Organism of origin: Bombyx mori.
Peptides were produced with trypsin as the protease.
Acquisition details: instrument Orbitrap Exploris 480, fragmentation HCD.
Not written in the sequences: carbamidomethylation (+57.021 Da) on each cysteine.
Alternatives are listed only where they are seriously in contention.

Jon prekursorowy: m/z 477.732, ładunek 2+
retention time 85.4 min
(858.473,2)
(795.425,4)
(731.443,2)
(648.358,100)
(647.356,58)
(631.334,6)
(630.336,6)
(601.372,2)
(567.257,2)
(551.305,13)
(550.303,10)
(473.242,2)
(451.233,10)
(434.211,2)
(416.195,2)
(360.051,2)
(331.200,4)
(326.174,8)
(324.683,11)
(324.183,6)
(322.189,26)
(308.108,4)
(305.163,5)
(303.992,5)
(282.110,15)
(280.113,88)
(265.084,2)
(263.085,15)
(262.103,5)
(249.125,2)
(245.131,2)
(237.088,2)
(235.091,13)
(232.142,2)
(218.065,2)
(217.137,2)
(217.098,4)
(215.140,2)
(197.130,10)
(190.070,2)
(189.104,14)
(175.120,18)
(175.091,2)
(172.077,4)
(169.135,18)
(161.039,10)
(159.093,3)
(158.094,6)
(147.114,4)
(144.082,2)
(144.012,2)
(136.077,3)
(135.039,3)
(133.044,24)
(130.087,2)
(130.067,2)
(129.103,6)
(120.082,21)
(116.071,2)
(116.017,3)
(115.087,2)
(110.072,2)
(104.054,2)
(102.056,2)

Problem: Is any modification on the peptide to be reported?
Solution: No, there is none to report.

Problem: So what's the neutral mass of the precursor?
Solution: 953.449 Da, where the mass equals 2 times (m/z − 1.00728).

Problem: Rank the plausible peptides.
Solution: CFPDLFR
Probability: 0.98
Alternative assignments: none found

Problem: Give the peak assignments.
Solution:
- 280.113: a2
- 647.356: y5
- 322.189: y2
- 133.044: a1
- 120.082: F immonium
- 175.120: y1
- 550.303: y4
- 326.174: internal PDL
- 158.094: y1-NH3
- 324.183: y5²⁺
- 305.163: y2-NH3
- 308.108: b2
- 217.137: internal FP-CO
- 245.131: internal FP
- 473.242: internal FPDL

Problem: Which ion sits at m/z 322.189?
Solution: m/z 322.189 is due to y2, that is, the last 2 residues (FR), charge 1+.